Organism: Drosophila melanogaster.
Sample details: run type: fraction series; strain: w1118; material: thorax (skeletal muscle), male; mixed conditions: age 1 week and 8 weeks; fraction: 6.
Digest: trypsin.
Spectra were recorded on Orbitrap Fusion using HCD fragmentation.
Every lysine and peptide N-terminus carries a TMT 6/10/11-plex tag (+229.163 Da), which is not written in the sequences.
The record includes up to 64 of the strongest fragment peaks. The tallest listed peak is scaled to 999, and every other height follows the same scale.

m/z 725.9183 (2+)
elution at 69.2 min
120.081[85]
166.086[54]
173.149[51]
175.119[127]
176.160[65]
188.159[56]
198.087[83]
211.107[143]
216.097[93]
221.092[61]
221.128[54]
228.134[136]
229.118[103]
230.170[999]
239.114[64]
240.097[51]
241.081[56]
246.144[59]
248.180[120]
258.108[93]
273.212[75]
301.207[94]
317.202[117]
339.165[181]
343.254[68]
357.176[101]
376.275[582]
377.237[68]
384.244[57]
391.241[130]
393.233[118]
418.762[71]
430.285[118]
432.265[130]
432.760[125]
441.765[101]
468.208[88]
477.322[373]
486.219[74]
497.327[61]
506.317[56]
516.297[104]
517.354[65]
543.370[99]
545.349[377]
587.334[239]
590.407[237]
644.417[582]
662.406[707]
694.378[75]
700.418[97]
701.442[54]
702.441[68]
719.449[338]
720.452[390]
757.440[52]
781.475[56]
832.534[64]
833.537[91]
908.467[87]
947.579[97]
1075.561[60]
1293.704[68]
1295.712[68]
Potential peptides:
- SLISGSWDK (good)
Mods: only the fixed ones | Explained intensity: 22% | Precursor neutral mass: 1449.822 Da
Assigned peaks: cleaved tag at 230.170; b1 at 317.202; y1 at 376.275; b2 at 430.285; b3 at 543.370; y6 at 908.467; b8 at 1075.561